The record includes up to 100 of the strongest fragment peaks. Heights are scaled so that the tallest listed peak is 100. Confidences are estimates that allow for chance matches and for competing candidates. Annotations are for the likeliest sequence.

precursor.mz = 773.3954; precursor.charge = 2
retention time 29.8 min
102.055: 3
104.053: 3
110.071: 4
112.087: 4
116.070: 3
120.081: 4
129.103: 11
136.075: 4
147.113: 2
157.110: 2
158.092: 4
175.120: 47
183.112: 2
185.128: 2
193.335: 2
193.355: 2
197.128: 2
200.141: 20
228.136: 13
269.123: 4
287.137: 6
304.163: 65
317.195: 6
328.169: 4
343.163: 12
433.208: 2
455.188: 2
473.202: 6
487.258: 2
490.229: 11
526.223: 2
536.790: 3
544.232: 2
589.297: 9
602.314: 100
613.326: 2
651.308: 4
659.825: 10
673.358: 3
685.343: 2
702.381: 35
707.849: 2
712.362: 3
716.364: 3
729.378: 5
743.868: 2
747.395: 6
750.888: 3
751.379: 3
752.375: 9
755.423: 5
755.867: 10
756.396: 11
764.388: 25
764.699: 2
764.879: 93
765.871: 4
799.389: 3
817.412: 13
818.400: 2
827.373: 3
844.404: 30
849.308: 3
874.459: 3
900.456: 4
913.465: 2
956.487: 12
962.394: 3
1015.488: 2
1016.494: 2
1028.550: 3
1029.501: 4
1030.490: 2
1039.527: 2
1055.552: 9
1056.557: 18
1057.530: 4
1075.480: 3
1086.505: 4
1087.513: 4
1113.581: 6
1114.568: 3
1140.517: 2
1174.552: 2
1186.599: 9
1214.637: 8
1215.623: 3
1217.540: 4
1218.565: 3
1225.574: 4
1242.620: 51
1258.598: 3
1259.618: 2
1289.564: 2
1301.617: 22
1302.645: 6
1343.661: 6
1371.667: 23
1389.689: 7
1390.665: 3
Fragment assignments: 175.12: y1 +R, 304.16: y2 +E, 433.21: y3 +E, 490.23: y4 +G, 589.30: y5 +V, 702.38: y6 +L, 817.41: y7 +D, 487.26: y8++ +R, 536.79: y9++ +V, 602.31: y10++ +M, 659.83: y11++ +D, 716.36: y12++ +L, 228.14: b2 +NL, 343.16: b3 +D, 729.38: b6 +MVR, 844.40: b7 +D, 1056.56: b9 +LV, 1113.58: b10 +G, 1242.62: b11 +E, 1371.67: b12 +E, 157.11: y1-H2O, 158.09: y1-NH3, 287.14: y2-NH3, 473.20: y4-NH3, 799.39: y7-H2O, 956.49: y8-NH3, 1055.55: y9-NH3, 1186.60: y10-NH3, 1301.62: y11-NH3, 651.31: y11-NH3++, 707.85: y12-NH3++, 827.37: b7-NH3, 1039.53: b9-NH3, 200.14: a2, 1343.66: a12, 764.39: precursor-H2O++, 764.88: precursor-NH3++, 102.06: imm E, 104.05: imm M, 112.09: imm R-NH3
Plausible peptides:
1) NLDMVRDLVGEER (secure, 99%)
Source protein: NAD-dependent epimerase/dehydratase family protein (DVU_0319, Q72F95)
Location: 55-67
Order not shown by the fragments: none

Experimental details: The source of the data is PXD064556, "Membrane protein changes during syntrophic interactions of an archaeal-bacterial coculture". The study covers Nitratidesulfovibrio vulgaris str. Hildenborough and Methanococcus maripaludis S2. The sample: material: whole cells; medium: CCMA medium, anaerobic, 37 °C; time: stationary phase. Proteins were subjected to digestion with trypsin. For these measurements the instrument was Orbitrap Exploris 480 and fragmentation was done by HCD.